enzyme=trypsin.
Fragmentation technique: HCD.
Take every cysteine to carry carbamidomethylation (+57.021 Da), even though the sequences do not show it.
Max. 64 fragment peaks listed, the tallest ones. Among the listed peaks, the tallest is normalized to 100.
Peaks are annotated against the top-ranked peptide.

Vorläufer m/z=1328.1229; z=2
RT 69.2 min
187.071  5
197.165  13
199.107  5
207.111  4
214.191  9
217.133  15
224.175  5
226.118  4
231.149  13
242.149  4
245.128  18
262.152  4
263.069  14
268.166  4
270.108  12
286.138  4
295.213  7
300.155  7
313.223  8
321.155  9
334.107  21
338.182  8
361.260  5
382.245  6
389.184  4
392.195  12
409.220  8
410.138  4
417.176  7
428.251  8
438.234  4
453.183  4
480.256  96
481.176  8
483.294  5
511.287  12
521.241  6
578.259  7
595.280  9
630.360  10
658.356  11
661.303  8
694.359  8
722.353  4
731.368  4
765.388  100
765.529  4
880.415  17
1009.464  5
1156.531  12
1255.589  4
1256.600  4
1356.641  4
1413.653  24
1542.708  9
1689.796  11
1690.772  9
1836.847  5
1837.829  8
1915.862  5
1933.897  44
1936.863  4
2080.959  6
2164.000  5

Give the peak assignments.
187.071 (internal AD) | 214.191 (a2+) | 217.133 (internal FP-CO) | 224.175 (b2-H2O+) | 245.128 (internal FP) | 263.069 (internal DM(ox)) | 286.138 (internal N(deam)GI) | 295.213 (b3-H2O+) | 300.155 (internal IAD) | 313.223 (b3+) | 321.155 (y2-NH3+) | 334.107 (internal ADM(ox)) | 338.182 (y2+) | 392.195 (y3-NH3+) | 409.220 (y3+) | 410.138 (internal DM(ox)F) | 428.251 (b4+) | 480.256 (y4+) | 481.176 (internal ADM(ox)F) | 511.287 (b5-CH4SO+) | 521.241 (internal PFFE) | 578.259 (y5-NH3+) | 595.280 (y5+) | 658.356 (b6-CH4SO+) | 694.359 (a6+) | 722.353 (b6+) | 765.388 (y7+) | 880.415 (y8+) | 1009.464 (y9+) | 1156.531 (y10+) | 1255.589 (y11+) | 1256.600 (y11+ 13C) | 1356.641 (y12+) | 1413.653 (y13+) | 1542.708 (y14+) | 1836.847 (y16+) | 1933.897 (y17+) | 2080.959 (y18+) | 2164.000 (y19-CH4SO+)

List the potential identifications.
  KIADM(ox)FPFFEGTVFEN(deam)GIDAAYR [secure, 99%]

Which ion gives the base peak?
Assignment for m/z 765.388: y7+, i.e. the last 7 residues (GIDAAYR), charge 1+.

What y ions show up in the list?
y2, y3, y4, y5, y7, y8, y9, y10, y11, y12, y13, y14, y16, y17 and y18.

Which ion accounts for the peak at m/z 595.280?
The peak at m/z 595.280 is the ion y5+, which here means the last 5 residues (DAAYR), charge 1+.

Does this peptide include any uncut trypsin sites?
1 missed: after K1.